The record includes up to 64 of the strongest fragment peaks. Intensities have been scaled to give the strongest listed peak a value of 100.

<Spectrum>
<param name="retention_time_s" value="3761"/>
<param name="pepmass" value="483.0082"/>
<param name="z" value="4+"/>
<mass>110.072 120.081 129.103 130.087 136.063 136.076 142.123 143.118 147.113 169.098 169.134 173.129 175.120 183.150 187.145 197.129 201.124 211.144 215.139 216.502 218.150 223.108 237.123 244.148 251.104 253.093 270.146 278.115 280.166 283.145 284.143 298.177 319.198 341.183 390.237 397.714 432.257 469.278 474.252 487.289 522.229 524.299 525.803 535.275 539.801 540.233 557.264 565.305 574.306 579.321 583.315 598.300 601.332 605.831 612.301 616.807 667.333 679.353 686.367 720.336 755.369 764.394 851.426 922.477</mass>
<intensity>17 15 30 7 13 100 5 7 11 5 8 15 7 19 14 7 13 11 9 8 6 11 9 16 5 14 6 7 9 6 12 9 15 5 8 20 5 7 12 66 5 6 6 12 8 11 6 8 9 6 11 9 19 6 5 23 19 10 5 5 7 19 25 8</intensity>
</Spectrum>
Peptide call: HDSSLKPLSISYNPATAK (high, 99%)
Calculated monoisotopic mass: 1928.0003 Da; Intensity explained: 62%; Protein match: Carbonic anhydrase 1 (Ca1, P13634); Taxon: Mus musculus; Measured neutral mass: 1928.004 Da
Fragment annotation: immonium H 110.072; y1-H2O 129.103; y1-NH3 130.087; immonium Y 136.076; y1 147.113; PA internal 169.098; PL-CO internal 183.150; y2-NH3 201.124; PL internal 211.144; y2 218.150; SY-CO internal 223.108; y5²⁺ 244.148; SY internal 251.104; b2 253.093; PAT internal 270.146; YN internal 278.115; PLS-H2O internal 280.166; PLS internal 298.177; y3 319.198; PATA internal 341.183; y4 390.237; y5-H2O 469.278; b9-H2O²⁺ 474.252; y5 487.289; b5-H2O 522.229; b10²⁺ 539.801; b11-H2O²⁺ 574.306; b11²⁺ 583.315; y6 601.332; y7 764.394; y8 851.426

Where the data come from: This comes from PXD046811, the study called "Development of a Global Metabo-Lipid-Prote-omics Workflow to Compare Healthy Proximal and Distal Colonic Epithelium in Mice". The biological material was derived from Mus musculus. Conditions of this sample: genotype: wild type; health: healthy. Protein digestion was performed with trypsin. How were the spectra acquired? On Q Exactive HF-X, using HCD.